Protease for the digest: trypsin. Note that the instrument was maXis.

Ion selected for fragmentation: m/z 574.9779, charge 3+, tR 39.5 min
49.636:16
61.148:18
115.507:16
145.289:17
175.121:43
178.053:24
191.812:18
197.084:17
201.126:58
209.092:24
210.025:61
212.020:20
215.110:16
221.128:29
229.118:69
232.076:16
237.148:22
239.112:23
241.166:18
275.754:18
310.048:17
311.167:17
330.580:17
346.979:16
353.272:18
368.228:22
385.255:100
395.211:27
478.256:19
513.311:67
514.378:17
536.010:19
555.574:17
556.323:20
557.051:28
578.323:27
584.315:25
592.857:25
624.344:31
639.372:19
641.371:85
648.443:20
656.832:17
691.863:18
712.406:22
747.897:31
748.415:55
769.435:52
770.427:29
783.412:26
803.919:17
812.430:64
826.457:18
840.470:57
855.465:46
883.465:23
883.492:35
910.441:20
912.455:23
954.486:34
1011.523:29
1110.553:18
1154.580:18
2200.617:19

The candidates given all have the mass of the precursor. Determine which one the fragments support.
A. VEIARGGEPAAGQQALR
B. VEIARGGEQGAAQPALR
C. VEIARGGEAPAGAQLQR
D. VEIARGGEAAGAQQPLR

Best fit: D

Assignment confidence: 99%
Ions assigned:
175.121  y1
201.126  a2
229.118  b2
368.228  y3-NH3
385.255  y3
513.311  y4
624.344  y5-NH3
641.371  y5
712.406  y6
747.897  y15^2
769.435  y7
803.919  y16-NH3^2
812.430  b8
840.470  y8
855.465  a9
883.465  b9
954.486  b10
1011.523  b11
1154.580  y12